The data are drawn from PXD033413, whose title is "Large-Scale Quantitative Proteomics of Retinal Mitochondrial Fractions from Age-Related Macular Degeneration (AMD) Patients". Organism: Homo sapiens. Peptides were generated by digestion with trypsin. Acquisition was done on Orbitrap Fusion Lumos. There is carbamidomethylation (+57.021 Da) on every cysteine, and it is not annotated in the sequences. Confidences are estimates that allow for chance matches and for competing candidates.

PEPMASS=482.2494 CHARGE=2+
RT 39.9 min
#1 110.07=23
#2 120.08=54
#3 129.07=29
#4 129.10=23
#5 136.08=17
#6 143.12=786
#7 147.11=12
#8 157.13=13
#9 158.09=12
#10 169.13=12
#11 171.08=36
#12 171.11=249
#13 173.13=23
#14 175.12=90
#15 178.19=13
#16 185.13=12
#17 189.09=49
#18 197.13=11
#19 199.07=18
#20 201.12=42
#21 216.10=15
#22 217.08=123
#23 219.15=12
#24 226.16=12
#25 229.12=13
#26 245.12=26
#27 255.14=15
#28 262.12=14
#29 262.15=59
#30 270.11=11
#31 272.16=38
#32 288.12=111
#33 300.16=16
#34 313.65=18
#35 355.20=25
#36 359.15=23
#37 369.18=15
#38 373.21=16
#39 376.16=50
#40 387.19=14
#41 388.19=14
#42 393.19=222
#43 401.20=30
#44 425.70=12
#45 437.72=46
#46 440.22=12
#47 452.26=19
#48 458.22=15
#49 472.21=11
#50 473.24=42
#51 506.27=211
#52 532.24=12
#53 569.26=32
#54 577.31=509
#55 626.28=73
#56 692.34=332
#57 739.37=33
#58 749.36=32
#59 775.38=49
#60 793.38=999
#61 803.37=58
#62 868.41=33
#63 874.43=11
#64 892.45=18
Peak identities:
a2	143.12
internal AI-CO	157.13
y1-NH3	158.09
b2	171.11
internal VT-CO	173.13
y1	175.12
internal AI	185.13
internal TD-CO	189.09
internal TD-H2O	199.07
internal VT	201.12
internal TD	217.08
y2-NH3	245.12
y2	262.15
internal TDA-H2O	270.11
b3	272.16
internal TDA	288.12
internal DAI	300.16
b4-H2O	369.18
y3-NH3	376.16
b4	387.19
y7-H2O^2	388.19
y3	393.19
internal TDAI	401.20
y8-H2O^2	437.72
b5-H2O	440.22
b5	458.22
p-H2O^2	473.24
y4	506.27
y5	577.31
y6	692.34
y7-H2O	775.38
y7	793.38
y8	892.45
Shortlist:
1. AVTDAIMSR, 99%
Mass error: -1.3 ppm
Bond coverage: 8 of 8
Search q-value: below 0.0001
Measured neutral mass: 962.484 Da
Order taken from the database: none